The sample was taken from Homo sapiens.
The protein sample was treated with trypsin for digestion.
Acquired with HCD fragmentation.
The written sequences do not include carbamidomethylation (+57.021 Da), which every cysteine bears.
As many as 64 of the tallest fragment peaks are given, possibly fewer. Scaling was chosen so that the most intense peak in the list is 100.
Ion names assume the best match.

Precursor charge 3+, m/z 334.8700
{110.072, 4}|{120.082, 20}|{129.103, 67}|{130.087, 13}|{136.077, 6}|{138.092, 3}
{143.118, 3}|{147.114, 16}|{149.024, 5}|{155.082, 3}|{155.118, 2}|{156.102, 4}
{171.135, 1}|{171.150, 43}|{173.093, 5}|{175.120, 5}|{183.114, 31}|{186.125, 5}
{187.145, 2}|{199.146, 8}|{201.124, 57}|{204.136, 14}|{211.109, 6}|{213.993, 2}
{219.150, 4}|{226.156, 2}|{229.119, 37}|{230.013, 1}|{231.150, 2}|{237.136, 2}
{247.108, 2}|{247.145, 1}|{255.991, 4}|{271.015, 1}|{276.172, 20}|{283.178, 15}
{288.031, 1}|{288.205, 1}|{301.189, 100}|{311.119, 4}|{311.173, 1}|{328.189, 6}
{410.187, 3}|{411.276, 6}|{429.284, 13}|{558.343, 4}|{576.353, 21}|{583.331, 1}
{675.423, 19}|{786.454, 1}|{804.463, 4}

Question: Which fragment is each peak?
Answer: y1 +K (147.114), y2 +G (204.136), y3 +P (301.189), y4 +K (429.284), y5 +F (576.353), y6 +V (675.423), y7 +E (804.463), b2 +VV (199.146), b3 +E (328.189), y1-H2O (129.103), y1-NH3 (130.087), y2-H2O (186.125), y3-H2O (283.178), y4-H2O (411.276), y7-H2O (786.454), a2 (171.150), internal PG (155.082), internal VE-CO (201.124), internal VE-H2O (211.109), internal VF-CO (219.150), internal KP (226.156), internal VE (229.119), internal VF (247.145), internal FK (276.172), Imm-F (120.082)

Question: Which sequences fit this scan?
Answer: VVEVFKPGK - 0.90